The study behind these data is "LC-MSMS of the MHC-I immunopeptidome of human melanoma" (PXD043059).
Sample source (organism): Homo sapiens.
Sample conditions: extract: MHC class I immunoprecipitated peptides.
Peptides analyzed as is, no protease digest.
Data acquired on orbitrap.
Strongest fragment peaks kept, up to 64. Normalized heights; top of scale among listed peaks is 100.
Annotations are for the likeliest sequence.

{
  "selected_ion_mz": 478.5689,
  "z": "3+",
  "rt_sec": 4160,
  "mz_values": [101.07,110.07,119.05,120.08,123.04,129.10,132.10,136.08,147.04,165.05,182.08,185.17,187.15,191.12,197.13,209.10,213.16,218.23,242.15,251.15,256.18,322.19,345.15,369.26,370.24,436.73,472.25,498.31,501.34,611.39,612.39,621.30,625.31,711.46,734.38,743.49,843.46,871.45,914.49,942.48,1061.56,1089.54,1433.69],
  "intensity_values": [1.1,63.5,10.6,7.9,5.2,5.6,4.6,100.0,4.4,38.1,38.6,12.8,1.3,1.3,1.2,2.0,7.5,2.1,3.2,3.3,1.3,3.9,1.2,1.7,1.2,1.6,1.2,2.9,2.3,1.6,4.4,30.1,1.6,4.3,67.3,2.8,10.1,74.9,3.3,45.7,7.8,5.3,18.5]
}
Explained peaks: {"y1 +Y": 182.08, "y2 +Y": 345.15, "b2 +RV": 256.18, "b5 +YSD": 621.30, "b6 +L": 734.38, "b7 +H": 871.45, "b8 +A": 942.48, "a8": 914.49, "prec": 1433.69, "internal HA": 209.10, "internal LH": 251.15, "internal LHA": 322.19, "imm(H)": 110.07, "imm(F)": 120.08, "imm(Y)": 136.08}
Interpretation: RVYSDLHAFYY [near certain]
Monoisotopic mass: 1432.6776 Da
Precursor mass error: +5.1 ppm
Share of listed intensity explained: 76%
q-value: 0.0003
Source protein: Glycoprotein endo-alpha-1,2-mannosidase-like protein (MANEAL, Q5VSG8)
Measured neutral mass: 1432.685 Da
Order taken from the database: R1-V2, Y3-D5